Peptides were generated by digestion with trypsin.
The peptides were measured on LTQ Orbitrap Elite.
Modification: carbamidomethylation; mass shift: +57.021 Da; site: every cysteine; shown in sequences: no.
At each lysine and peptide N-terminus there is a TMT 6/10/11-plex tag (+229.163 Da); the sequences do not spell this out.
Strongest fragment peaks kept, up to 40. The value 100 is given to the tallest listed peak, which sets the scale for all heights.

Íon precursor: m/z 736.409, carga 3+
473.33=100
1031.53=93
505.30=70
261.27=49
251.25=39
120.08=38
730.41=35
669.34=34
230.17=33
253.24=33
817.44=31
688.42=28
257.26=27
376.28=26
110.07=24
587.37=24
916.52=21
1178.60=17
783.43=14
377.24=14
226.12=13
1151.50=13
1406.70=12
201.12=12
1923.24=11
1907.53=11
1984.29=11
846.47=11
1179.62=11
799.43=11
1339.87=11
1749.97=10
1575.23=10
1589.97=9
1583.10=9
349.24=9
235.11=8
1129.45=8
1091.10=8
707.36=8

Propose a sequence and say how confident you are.
FQPQSVDFLDITNPK, secure

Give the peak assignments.
y1 376.28, y2 473.33, y3 587.37, y4 688.42, b1 377.24, b2 505.30, b4 730.41, b5 817.44, b6 916.52, b7 1031.53, b8 1178.60, b5-H2O 799.43, a1 349.24, internal QP 226.12, immonium F 120.08, whole tag 230.17

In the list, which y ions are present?
y1, y2, y3 and y4.

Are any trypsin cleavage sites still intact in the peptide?
None were missed.

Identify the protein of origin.
Ubiquitin fusion degradation protein 1 (MGAL_10B074245, A0A8B6GXN4), residues 118 to 132.